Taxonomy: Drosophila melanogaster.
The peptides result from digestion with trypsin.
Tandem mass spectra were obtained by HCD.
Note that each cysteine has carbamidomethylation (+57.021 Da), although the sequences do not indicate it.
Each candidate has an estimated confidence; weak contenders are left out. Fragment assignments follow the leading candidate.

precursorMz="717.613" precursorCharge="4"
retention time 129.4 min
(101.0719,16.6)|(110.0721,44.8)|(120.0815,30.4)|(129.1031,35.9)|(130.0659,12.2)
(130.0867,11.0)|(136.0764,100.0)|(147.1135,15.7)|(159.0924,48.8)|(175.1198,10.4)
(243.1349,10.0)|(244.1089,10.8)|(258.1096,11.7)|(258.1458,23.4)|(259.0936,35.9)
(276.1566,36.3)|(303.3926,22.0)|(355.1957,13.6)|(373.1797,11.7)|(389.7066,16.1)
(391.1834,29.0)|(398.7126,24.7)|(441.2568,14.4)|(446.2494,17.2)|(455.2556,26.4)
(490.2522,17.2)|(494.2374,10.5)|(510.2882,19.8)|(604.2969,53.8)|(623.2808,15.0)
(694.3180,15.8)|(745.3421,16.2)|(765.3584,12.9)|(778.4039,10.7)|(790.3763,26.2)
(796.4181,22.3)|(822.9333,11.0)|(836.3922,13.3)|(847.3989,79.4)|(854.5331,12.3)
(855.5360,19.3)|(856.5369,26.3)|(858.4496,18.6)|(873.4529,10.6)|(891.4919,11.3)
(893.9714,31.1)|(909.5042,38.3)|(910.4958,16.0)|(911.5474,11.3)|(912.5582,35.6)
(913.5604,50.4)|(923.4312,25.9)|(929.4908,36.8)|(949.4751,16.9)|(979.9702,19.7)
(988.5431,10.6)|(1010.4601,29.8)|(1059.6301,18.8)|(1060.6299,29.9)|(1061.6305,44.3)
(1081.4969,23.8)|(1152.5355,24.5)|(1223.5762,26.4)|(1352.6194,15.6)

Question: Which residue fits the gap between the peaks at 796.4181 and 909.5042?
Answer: Gap of 113.0861 observed, consistent with residue mass 113.0841 for leucine or isoleucine (L/I).

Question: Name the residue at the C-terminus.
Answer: K (lysine).

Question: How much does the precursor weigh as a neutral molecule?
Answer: The value is 2866.423 Da, the product of (m/z − 1.00728) and 4.

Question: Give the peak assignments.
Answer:
147.1135 y1+
276.1566 y2+
391.1834 y3+
490.2522 y4+
604.2969 y5+
790.3763 y6+
847.3989 y7+
1010.4601 y8+
1081.4969 y9+
1152.5355 y10+
1223.5762 y11+
1352.6194 y12+
745.3421 y13++
923.4312 y17++
979.9702 y18++
510.2882 b4+
355.1957 b6++
796.4181 b7+
398.7126 b7++
909.5042 b8+
455.2556 b8++
822.9333 b15++
858.4496 b16++
893.9714 b17++
929.4908 b18++
129.1031 y1-H2O+
130.0867 y1-NH3+
258.1458 y2-H2O+
778.4039 b7-H2O+
389.7066 b7-H2O++
891.4919 b8-H2O+
446.2494 b8-H2O++
244.1089 int(GW)
258.1096 int(GEA)
101.0719 immonium Q
110.0721 immonium H
136.0764 immonium Y
159.0924 immonium W

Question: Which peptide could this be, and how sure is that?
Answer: KLMHQASLLGEAVHEAAAYGWNVDEK
Certainty: 99%
Alternative assignments: none

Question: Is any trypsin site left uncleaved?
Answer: 1 found, after K1.

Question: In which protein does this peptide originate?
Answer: Thioredoxin reductase 1, mitochondrial (Trxr1, P91938), residues 171 to 196.

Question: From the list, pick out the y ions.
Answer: y1, y2, y3, y4, y5, y6, y7, y8, y9, y10, y11, y12, y13, y17 and y18.

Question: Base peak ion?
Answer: The annotation at m/z 136.0764 is immonium Y, which stands for the immonium ion of tyrosine.